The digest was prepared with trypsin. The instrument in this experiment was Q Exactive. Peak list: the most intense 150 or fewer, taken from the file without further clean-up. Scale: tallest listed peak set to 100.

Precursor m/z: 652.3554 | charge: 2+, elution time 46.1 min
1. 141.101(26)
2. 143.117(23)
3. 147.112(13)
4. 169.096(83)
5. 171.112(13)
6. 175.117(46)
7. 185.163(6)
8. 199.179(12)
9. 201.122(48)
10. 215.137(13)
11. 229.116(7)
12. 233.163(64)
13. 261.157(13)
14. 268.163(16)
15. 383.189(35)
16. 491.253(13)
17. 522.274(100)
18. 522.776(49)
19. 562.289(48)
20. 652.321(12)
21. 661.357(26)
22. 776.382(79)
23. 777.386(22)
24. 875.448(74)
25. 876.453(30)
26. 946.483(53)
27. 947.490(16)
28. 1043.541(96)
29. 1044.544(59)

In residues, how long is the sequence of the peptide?
The peptide is 13 residues long.

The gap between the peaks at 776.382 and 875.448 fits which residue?
Peak-to-peak difference 99.066; matches valine (V), residue mass 99.068.

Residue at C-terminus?
It is arginine (R).

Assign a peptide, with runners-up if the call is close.
IFPAVDVAASGTR - very high

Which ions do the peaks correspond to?
175.117 (y1); 491.253 (y5); 562.289 (y6); 661.357 (y7); 776.382 (y8); 875.448 (y9); 946.483 (y10); 1043.541 (y11); 522.274 (y11(2+)); 261.157 (b2); 233.163 (a2); 141.101 (int PA-CO); 143.117 (int AV-CO); 169.096 (int PA); 171.112 (int AV); 268.163 (int PAV); 383.189 (int PAVD); 522.776 (y11(2+) 13C); 777.386 (y8 13C); 876.453 (y9 13C); 947.490 (y10 13C); 1044.544 (y11 13C)

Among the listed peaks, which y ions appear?
y1, y5, y6, y7, y8, y9, y10 and y11.